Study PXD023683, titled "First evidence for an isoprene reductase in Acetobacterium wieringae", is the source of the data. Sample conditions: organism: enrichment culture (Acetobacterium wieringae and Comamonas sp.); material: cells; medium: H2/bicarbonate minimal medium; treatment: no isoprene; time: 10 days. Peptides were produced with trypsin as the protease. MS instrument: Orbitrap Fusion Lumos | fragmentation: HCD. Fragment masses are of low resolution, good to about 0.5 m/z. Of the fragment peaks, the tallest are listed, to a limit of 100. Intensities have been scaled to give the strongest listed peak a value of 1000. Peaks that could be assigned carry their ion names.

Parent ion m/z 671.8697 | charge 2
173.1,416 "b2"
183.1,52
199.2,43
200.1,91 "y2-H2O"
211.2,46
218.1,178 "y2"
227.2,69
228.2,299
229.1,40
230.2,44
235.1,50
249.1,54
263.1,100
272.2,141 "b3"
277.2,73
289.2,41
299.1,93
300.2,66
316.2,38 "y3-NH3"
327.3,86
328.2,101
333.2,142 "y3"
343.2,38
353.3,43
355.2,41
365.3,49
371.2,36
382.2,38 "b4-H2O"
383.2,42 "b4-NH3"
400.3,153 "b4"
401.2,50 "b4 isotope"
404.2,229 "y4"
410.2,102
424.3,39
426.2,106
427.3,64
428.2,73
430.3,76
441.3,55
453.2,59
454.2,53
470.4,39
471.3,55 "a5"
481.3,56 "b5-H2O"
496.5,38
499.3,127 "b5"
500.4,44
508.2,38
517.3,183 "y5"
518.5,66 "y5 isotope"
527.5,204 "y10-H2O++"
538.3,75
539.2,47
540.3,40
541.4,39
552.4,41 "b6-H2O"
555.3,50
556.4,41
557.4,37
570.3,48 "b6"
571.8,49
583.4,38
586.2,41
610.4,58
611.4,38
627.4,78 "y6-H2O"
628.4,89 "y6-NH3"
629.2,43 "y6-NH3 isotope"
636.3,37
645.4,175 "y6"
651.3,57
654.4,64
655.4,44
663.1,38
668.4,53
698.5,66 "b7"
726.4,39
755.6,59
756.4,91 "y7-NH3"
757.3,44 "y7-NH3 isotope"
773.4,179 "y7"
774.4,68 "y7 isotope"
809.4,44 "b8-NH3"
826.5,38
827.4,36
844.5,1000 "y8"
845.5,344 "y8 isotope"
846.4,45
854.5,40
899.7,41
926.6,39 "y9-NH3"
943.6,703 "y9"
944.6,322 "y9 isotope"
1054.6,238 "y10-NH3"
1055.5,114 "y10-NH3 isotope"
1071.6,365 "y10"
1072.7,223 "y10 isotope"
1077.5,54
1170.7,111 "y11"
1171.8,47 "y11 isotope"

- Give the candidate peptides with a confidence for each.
  * TAVQVAQQIADAK (0.99)

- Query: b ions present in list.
  b2, b3, b4, b5, b6 and b7.

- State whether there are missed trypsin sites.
  Missed sites: 0.

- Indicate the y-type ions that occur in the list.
  y2, y3, y4, y5, y6, y7, y8, y9, y10 and y11.

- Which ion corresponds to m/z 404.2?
  For m/z 404.2, the assignment is y4: the last 4 residues (ADAK), charge 1+.